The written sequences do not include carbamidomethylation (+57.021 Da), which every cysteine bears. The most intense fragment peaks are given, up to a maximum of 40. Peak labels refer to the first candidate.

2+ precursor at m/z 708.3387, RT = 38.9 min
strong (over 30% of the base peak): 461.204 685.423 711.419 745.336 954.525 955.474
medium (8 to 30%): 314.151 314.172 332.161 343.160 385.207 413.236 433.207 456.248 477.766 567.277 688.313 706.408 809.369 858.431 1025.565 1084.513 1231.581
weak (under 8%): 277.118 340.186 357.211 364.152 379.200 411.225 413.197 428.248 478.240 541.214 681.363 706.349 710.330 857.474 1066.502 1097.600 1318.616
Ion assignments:
314.151 → b3-H2O
332.161 → b3
340.186 → internal-EPL
364.152 → internal-SFE
433.207 → a4
461.204 → b4
478.240 → y9++
688.313 → y6
745.336 → y7
955.474 → y9
1066.502 → y10-H2O
1084.513 → y10
1231.581 → y11
1318.616 → y12
First choice: PSFEPLGPEEADK
Estimated probability: 0.99
Modifications: none | Formula: C63H94N14O23 | Mass error: +0.9 ppm | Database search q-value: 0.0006 | Measured neutral mass: 1414.663 Da | Order not fixed by the main ion series: P5-L6, P8-K13

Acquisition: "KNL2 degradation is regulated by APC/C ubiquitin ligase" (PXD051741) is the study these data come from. Species: Arabidopsis thaliana. The sample: extract: IgG bead affinity purification, in-gel tryptic digest. Digest: trypsin. Instrument = maXis.